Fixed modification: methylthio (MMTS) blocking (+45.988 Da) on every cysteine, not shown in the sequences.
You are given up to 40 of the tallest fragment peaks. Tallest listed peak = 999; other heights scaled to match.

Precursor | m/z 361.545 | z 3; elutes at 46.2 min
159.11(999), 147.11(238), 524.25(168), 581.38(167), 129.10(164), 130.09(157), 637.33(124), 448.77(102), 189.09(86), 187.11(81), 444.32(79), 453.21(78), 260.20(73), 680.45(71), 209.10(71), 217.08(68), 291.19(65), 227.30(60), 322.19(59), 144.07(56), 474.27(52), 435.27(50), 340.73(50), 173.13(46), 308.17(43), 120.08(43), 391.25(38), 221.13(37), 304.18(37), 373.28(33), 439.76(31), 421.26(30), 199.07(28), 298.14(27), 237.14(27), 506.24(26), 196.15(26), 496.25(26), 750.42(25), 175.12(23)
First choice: SVDTVHAILK
Match probability: 99%
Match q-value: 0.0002
Measured neutral mass: 1081.613 Da
Termini: one end was not made by the enzyme
Order taken from the database: S1-V2
Peak identities: 129.10 = y1-H2O+; 130.09 = y1-NH3+; 147.11 = y1+; 159.11 = a2+; 187.11 = b2+; 189.09 = int(DT-CO); 199.07 = int(DT-H2O); 209.10 = int(HA); 217.08 = int(DT); 237.14 = int(VH); 260.20 = y2+; 291.19 = y5++; 308.17 = int(VHA); 322.19 = int(HAI); 340.73 = y6++; 373.28 = y3+; 391.25 = y7++; 421.26 = int(VHAI); 435.27 = int(HAIL); 439.76 = y8-H2O++; 444.32 = y4+; 448.77 = y8++; 453.21 = int(DTVH); 581.38 = y5+; 680.45 = y6+

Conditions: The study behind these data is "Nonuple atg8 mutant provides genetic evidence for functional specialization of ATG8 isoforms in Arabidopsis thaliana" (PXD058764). Derived from Arabidopsis thaliana. Experimental condition: strain: Col-0; material: seedlings, 7-day-old; extract: streptavidin pull-down of biotinylated proteins, on-bead trypsin digest. Digested with trypsin. Acquisition details: instrument Orbitrap Exploris 480, fragmentation HCD.